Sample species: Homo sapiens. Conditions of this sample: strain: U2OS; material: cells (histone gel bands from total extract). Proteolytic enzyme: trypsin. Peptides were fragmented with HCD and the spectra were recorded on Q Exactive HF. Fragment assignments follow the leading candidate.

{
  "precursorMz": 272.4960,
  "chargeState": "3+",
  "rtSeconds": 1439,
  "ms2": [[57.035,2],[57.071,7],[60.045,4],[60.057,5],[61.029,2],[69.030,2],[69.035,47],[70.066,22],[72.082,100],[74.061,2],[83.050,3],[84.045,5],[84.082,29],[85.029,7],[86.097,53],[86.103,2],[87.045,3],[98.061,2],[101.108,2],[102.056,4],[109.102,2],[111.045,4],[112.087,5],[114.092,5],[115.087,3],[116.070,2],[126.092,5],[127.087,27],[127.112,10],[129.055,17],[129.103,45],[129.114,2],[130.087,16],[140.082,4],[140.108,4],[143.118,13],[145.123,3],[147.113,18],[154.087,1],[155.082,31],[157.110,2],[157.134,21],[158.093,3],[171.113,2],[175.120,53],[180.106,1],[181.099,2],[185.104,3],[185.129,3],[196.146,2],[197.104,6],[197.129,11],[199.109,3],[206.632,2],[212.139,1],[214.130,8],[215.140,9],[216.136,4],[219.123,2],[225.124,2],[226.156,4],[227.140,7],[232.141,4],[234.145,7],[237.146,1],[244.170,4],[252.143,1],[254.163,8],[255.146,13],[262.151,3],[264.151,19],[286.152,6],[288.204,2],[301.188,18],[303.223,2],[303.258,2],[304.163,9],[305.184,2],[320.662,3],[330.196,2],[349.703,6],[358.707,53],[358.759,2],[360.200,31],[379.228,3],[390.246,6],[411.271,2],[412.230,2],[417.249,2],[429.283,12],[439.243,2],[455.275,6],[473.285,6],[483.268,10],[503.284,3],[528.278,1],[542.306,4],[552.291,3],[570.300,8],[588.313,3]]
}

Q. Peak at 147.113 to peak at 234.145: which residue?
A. Measured gap 87.032 versus residue mass 87.032: a match to serine (S).

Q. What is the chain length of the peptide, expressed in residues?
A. It contains 8 residues.

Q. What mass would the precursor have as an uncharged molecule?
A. 814.466 Da [(m/z − 1.00728) × 3].

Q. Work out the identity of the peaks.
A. 147.113 (y1 +K) | 74.061 (y1^2) | 234.145 (y2 +S) | 305.184 (y3 +A) | 503.284 (y5 +PT) | 252.143 (y5^2) | 330.196 (y6^2 +R) | 358.707 (y7^2 +G) | 130.087 (y1-17) | 216.136 (y2-18) | 349.703 (y7-18^2) | 129.103 (a2) | 412.230 (int GRPT) | 60.045 (Imm-S) | 70.066 (Imm-P) | 72.082 (Imm-V) | 84.082 (Imm-K-17) | 101.108 (Imm-K) | 112.087 (Imm-R-17) | 129.114 (Imm-R)

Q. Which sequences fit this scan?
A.
  VGRPTASK (firm, 98%)

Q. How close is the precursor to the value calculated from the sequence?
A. Theoretical m/z 272.4960; mass error +0.1 ppm.

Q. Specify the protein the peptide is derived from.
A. Nuclear ubiquitous casein and cyclin-dependent kinase substrate 1 (NUCKS1, Q9H1E3), residues 189 to 196.